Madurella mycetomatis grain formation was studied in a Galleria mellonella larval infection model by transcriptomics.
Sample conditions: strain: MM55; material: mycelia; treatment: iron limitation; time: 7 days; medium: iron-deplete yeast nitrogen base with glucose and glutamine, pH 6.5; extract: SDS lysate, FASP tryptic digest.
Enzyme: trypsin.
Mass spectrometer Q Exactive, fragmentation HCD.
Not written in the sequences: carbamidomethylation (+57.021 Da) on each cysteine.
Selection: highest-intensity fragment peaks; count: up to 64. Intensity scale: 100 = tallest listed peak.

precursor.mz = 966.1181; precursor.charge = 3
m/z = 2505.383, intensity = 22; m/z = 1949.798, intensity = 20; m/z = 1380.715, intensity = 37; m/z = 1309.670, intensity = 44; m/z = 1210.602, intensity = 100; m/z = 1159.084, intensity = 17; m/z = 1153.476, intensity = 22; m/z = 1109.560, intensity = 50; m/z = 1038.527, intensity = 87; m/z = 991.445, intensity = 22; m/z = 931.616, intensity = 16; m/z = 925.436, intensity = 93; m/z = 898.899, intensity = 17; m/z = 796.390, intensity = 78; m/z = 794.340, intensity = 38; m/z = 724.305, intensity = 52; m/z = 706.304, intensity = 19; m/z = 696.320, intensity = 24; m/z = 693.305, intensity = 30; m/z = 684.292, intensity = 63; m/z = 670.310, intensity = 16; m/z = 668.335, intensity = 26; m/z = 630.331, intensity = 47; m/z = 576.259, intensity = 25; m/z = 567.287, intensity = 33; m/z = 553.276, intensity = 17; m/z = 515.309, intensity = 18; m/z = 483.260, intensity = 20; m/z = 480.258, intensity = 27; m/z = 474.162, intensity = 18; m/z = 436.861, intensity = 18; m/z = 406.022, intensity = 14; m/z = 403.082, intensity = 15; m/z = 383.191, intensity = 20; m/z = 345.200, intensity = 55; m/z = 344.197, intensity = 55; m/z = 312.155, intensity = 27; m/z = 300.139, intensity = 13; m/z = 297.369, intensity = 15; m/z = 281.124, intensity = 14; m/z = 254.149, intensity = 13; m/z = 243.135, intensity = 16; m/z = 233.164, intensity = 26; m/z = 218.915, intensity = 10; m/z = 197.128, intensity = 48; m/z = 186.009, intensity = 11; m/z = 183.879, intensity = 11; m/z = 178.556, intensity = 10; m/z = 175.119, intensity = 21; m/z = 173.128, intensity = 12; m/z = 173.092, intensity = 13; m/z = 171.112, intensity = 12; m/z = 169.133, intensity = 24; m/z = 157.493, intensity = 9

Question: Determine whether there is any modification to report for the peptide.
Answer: None to report.

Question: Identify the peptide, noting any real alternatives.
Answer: CPTDLHPMAQFSMAVTALEQTSSFAR - confident, 99%

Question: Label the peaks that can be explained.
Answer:
1210.602,y11
925.436,y8
1038.527,y9
796.390,y7
684.292,b12-H2O²⁺
724.305,b6
1109.560,y10
1309.670,y12
794.340,b14²⁺
1380.715,y13
567.287,y5
693.305,b12²⁺
480.258,y4
668.335,y6
576.259,b10²⁺
175.119,y1
706.304,b6-H2O
474.162,b4
243.135,int LE
300.139,int PMA
173.092,int TA
171.112,int AV

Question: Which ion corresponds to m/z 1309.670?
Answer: Ion: y12. m/z: 1309.670. Corresponds to the last 12 residues (VTALEQTSSFAR), charge 1+.